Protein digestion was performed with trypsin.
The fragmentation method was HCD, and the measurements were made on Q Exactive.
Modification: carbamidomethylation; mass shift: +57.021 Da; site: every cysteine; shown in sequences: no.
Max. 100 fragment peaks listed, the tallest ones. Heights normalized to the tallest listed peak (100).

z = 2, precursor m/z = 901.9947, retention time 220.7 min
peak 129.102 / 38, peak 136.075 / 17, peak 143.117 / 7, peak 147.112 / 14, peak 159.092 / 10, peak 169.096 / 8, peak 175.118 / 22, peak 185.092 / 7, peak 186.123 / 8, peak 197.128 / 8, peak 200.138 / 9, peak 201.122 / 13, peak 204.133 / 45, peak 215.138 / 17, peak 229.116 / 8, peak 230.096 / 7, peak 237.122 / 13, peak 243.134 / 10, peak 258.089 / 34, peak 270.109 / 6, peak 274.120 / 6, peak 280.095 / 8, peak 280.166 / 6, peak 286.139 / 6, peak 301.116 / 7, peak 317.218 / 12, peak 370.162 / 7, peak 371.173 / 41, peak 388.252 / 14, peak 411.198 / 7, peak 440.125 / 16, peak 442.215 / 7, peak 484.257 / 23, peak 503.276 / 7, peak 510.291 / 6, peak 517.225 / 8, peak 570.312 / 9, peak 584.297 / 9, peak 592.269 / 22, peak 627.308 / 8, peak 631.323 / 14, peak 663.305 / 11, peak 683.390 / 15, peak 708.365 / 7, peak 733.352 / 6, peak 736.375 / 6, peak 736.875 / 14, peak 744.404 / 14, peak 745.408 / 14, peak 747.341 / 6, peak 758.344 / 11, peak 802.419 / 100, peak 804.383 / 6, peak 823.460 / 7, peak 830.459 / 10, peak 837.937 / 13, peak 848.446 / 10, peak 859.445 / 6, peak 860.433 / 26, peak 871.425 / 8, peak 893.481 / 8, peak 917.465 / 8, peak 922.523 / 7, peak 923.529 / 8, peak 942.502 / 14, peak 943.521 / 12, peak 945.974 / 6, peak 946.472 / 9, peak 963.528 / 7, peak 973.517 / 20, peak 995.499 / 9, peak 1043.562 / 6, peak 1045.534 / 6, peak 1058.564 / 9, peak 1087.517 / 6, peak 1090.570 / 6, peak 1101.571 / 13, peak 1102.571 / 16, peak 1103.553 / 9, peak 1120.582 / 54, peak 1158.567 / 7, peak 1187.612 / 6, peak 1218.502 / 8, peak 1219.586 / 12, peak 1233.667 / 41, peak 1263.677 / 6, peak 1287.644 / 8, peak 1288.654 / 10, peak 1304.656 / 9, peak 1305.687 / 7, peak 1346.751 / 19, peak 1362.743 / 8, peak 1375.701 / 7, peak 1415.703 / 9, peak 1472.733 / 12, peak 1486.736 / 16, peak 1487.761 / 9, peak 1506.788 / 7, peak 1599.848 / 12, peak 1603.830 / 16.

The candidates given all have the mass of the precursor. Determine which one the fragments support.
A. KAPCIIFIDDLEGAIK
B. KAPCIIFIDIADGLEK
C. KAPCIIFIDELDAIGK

Choice C (KAPCIIFIDELDAIGK). b and y ion matches: 21 for A, 16 for B and 25 for C.

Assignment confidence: 0.90
Annotated peaks: {"y1-H2O+": 129.102, "y1+": 147.112, "int(AP)": 169.096, "y2-H2O+": 186.123, "b2+": 200.138, "int(ID-CO)": 201.122, "y2+": 204.133, "int(EL-CO)": 215.138, "int(ID)": 229.116, "int(PC-CO)": 230.096, "int(EL)": 243.134, "int(PC)": 258.089, "int(CI)": 274.120, "b3-NH3+": 280.166, "y3+": 317.218, "int(PCI)": 371.173, "y4+": 388.252, "int(PCII)": 484.257, "y5+": 503.276, "b5+": 570.312, "int(PCIIF)": 631.323, "b6+": 683.390, "b12++": 708.365, "int(PCIIFI)": 744.404, "y7+": 745.408, "y14++": 802.419, "b7+": 830.459, "y15++": 837.937, "y8+": 860.433, "prec-NH3++": 893.481, "y9+": 973.517, "b9+": 1058.564, "y10-H2O+": 1102.571, "y10-NH3+": 1103.553, "y10+": 1120.582, "b10+": 1187.612, "y11+": 1233.667, "y12+": 1346.751, "b12+": 1415.703, "b13+": 1486.736, "y13+": 1506.788, "b14+": 1599.848, "y14+": 1603.830}